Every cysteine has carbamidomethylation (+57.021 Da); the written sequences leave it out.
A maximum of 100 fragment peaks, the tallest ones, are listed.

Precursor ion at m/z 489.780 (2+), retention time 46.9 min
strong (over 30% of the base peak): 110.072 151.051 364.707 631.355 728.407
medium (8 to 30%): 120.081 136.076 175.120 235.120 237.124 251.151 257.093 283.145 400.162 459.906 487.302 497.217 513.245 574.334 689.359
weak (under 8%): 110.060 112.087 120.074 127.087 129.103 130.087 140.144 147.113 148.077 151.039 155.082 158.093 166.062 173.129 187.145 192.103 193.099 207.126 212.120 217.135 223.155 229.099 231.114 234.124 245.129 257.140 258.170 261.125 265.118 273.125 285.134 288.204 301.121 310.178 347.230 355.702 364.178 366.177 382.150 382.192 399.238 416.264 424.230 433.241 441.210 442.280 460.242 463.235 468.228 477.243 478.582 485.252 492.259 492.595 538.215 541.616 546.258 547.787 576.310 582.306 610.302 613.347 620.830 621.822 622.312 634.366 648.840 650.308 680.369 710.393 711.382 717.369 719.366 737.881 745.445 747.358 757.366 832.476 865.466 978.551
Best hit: LHPGSAQLR
Confidence in the match: very high, 99%
Alternatives: none in contention
PTMs: none
Matched intensity: 49%
Backbone bonds with an ion: 8 of 8
Species: Homo sapiens
Fragment matches: Imm-H (110.072), Imm-R-NH3 (112.087), internal PG-CO (127.087), internal PG (155.082), y1-NH3 (158.093), y1 (175.120), internal HP-CO (207.126), a2 (223.155), internal HP (235.120), b2 (251.151), y2 (288.204), y7-H2O++ (355.702), y7++ (364.707), y3-NH3 (399.238), y3 (416.264), y8-H2O++ (424.230), y8++ (433.241), internal PGSAQ (441.210), y4 (487.302), b5 (492.259), y5 (574.334), y6-H2O (613.347), y6 (631.355), y7-H2O (710.393), y7-NH3 (711.382), y7 (728.407), y8 (865.466), precursor (978.551)

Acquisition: The sample was obtained from Homo sapiens. Fragmentation used: HCD.